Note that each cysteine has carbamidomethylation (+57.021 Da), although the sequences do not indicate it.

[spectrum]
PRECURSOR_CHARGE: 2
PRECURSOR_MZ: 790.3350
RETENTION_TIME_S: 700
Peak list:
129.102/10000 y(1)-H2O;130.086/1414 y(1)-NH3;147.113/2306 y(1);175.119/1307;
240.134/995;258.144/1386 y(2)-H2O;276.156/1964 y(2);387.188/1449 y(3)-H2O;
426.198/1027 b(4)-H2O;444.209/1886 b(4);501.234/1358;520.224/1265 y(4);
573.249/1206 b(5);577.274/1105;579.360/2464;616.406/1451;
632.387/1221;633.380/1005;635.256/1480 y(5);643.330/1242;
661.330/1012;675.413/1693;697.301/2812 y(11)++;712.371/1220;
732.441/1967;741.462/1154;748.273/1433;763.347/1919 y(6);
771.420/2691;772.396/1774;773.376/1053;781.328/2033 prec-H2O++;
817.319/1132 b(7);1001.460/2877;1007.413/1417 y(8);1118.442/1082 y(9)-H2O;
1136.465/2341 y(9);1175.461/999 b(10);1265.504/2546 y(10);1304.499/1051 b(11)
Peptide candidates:
* GEKEEEDKDDEEK 99%
Molecular formula: C62H98N16O32 | Precursor error: +1.4 ppm | Neutral mass: 1578.655 Da | Order not fixed by the main ion series: G1-E2, E6-D7

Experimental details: Sample source (organism): Homo sapiens. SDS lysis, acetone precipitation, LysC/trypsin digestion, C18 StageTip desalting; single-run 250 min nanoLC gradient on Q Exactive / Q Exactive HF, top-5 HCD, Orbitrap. Conditions of this sample: material: cell line; strain: A2780. Proteins were cut into peptides with trypsin. Ions fragmented via HCD.